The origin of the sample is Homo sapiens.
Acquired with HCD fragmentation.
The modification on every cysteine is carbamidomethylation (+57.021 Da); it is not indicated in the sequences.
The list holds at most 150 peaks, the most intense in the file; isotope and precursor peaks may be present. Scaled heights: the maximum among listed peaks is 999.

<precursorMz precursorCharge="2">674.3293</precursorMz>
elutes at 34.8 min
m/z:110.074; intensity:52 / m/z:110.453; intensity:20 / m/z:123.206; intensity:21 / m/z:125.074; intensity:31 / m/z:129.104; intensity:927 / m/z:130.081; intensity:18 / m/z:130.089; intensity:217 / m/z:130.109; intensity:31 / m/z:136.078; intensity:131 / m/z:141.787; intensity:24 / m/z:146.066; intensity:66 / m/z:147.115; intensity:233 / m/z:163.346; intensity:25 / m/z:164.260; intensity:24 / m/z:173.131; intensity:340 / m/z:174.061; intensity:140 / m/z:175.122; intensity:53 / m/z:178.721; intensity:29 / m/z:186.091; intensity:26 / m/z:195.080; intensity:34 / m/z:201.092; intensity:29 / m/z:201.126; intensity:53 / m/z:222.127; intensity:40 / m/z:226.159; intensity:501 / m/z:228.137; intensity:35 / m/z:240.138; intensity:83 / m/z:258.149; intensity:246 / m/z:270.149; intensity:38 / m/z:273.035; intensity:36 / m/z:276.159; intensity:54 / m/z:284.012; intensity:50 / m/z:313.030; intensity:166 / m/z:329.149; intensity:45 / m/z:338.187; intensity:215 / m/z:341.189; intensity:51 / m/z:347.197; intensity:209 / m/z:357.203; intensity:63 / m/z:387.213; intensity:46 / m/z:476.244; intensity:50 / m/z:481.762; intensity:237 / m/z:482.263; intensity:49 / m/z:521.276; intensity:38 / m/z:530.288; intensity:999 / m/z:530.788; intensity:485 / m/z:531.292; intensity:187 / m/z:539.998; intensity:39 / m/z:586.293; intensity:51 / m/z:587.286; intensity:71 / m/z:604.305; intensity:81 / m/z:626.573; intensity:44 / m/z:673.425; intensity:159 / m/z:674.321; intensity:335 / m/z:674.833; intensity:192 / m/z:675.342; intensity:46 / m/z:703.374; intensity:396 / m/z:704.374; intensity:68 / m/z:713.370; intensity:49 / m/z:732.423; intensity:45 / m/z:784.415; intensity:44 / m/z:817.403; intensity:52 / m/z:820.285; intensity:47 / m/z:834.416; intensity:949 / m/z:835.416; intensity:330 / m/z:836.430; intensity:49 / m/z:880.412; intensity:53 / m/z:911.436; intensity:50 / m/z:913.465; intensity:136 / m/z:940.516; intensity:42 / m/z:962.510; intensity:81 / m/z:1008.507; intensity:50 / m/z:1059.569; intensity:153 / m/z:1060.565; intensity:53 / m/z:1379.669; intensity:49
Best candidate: DIERMVQEAEK
Estimated probability: 0.90
Not ruled out: none
Modifications: none
Precursor mass error: -4.4 ppm
Share of listed intensity explained: 50%
Bond coverage: 7 of 10
Measured neutral mass: 1346.644 Da
Order not fixed by the main ion series: D1-R4
What each peak is:
mz,ion
129.104,y1-H2O
130.089,y1-NH3
130.109,y1-H2O isotope
147.115,y1
201.126,a2
258.149,y2-H2O
276.159,y2
329.149,internal QEA
347.197,y3
476.244,y4
530.288,internal IERM
531.292,internal IERM isotope
586.293,y5-H2O
604.305,y5
703.374,y6
704.374,y6 isotope
834.416,y7
835.416,y7 isotope